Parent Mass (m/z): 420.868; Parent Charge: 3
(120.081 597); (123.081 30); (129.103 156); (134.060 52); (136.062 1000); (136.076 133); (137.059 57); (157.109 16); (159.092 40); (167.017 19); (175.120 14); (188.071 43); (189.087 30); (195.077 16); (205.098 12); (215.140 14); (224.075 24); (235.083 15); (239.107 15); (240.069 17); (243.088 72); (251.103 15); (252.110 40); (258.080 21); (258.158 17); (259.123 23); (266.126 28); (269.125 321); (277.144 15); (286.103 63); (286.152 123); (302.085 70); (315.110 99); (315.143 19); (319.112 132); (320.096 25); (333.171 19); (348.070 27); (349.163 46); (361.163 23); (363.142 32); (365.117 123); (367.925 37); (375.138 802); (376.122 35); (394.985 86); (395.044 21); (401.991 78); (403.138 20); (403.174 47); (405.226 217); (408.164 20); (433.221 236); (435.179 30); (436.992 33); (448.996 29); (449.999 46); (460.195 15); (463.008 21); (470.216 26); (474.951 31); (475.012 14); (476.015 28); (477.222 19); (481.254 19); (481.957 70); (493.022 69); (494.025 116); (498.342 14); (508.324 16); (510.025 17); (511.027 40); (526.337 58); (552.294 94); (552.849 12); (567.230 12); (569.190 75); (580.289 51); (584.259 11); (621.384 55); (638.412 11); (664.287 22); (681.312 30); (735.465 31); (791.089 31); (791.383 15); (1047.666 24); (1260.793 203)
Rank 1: REFFPNHQW [confident]
Calculated mass: 1259.5836 Da; Backbone bonds with an ion: 6 of 8; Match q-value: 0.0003
Annotated peaks: immonium F 120.08, b2-NH3 269.13, b3 433.22, a3 405.23, b2 286.15, a4 552.29, b4 580.29, internal-PNH 349.16, immonium W 159.09, y5 681.31, y3 470.22, y5-NH3 664.29, internal-PNHQ 477.22, a2 258.16, b6 791.38, y4-NH3 567.23, y1 205.10, y4 584.26

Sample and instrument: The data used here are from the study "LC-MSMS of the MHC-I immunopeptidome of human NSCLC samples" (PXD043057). Sample species: Homo sapiens. Sample conditions: material: lung tumor tissue; clinical group: non-small cell lung carcinoma; extract: MHC class I immunoprecipitation (W6/32), eluted peptides. No protease was added before measurement. What were the spectra measured on? orbitrap.